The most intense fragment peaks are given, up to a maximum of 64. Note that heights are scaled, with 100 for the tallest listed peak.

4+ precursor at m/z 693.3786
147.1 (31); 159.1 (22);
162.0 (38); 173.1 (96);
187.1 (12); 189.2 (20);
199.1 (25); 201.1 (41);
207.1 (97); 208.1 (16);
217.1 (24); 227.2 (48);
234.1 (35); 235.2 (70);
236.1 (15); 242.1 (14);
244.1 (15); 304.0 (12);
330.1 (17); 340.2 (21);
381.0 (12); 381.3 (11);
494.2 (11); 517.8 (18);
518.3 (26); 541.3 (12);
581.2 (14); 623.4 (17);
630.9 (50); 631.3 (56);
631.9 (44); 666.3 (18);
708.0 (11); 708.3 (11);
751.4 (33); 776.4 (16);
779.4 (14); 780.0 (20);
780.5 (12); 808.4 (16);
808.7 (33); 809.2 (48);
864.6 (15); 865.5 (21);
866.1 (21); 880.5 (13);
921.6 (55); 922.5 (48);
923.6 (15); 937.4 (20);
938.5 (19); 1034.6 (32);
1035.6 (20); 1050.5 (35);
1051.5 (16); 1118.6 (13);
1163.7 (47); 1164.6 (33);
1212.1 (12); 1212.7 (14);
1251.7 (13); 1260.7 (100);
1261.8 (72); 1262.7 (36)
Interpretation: FSISTDYNLKDILPELGIKEIFSK - almost certain
Mods: none | Elemental formula: C129H204N28O39 | Calculated mass: 2769.4840 Da | Mass error: +0.4 ppm | Share of listed intensity explained: 46% | Cleavages seen: 15 of 23 | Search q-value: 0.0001 | Protein match: Serine protease inhibitor A3M (Serpina3m, Q03734) | Residues: 314-337 | Stretches of unproven order: F1-S2, S4-T5, D6-L9, K10-L13
Assigned peaks:
1260.7: y11
207.1: a2
1261.8: y11 iso1
235.2: b2
921.6: y8
630.9: y11^2
1163.7: y10
234.1: y2
808.7: y21^3
751.4: y6
1164.6: y10 iso1
1034.6: y9
147.1: y1
217.1: b2-18 or y2-17
865.5: y15^2
1035.6: y9 iso1
623.4: y5
330.1: b3-18
864.6: y7
1118.6: y19^2
1212.1: y21^2
494.2: y4
381.3: y3

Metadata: organism=Mus musculus. The sample was digested using trypsin. Expect fragment mass errors of up to 0.5 m/z.